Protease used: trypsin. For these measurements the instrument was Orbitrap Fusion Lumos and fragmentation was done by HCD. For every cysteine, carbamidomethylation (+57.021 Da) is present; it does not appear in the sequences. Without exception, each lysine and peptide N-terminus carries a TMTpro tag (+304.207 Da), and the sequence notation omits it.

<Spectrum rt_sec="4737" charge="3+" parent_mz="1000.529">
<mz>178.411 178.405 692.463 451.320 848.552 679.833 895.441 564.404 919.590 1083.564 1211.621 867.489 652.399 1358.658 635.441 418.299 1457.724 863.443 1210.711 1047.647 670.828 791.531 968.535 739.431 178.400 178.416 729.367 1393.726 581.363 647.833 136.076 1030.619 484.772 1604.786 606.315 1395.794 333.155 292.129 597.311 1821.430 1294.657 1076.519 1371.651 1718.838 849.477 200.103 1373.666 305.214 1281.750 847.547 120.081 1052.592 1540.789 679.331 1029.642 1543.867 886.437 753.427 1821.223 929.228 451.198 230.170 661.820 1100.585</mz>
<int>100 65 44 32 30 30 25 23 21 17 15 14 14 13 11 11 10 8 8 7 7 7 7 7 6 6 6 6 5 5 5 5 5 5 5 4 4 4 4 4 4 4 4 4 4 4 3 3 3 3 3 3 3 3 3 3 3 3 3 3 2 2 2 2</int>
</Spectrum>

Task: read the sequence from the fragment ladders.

The uncharged mass of the precursor at m/z 1000.529 (3+) is 2998.565 Da.

y series read C-terminus first; origin at water plus a proton (19.018):
y1 451.320: +432.302 = K(+304.21)
y2 564.404: +113.084 = L/I
y3 635.441: +71.037 = A
y4 692.463: +57.022 = G
y5 791.531: +99.068 = V
y6 848.552: +57.021 = G
y7 919.590: +71.038 = A
y8 1047.647: +128.057 = Q
y9 1210.711: +163.064 = Y
y10 1281.750: +71.039 = A
y11 1395.794: +114.044 = N
Whole peptide (MH+) minus the last y ion: 1603.78 = an unresolved gap

b series (read from the N-terminus; start 1.007, a proton):
b1 418.299: +417.292 = L/I with the terminal +304.21
b2 581.363: +163.064 = Y
b3 652.399: +71.036 = A
b4 739.431: +87.032 = S
b5 867.489: +128.058 = Q
b6 968.535: +101.046 = T
b7 1083.564: +115.029 = D
b8 1211.621: +128.057 = Q
b9 1358.658: +147.037 = M(+15.99)
b10 1457.724: +99.066 = V
b11 1604.786: +147.062 = F
b12 1718.838: +114.052 = N

Result: IYASQTDQM(+15.99)VFNAYQAGVGALK, 2998.572 Da (calculated). Caveat: nothing in these steps tells L from I.

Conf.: 99%
Fragment matches: 451.320 -> y1 | 564.404 -> y2 | 635.441 -> y3 | 692.463 -> y4 | 791.531 -> y5 | 848.552 -> y6 | 919.590 -> y7 | 1047.647 -> y8 | 1210.711 -> y9 | 1281.750 -> y10 | 1395.794 -> y11 | 418.299 -> b1 | 581.363 -> b2 | 652.399 -> b3 | 739.431 -> b4 | 867.489 -> b5 | 968.535 -> b6 | 1083.564 -> b7 | 1211.621 -> b8 | 1358.658 -> b9 | 1457.724 -> b10 | 1604.786 -> b11 | 1718.838 -> b12 | 1030.619 -> y8-NH3 | 849.477 -> b5-H2O | 1294.657 -> b9-CH4SO | 1393.726 -> b10-CH4SO | 1540.789 -> b11-CH4SO | 200.103 -> int(QA) | 292.129 -> int(YQ) | 333.155 -> int(FNA) | 120.081 -> imm. F | 136.076 -> imm. Y | 305.214 -> tag ion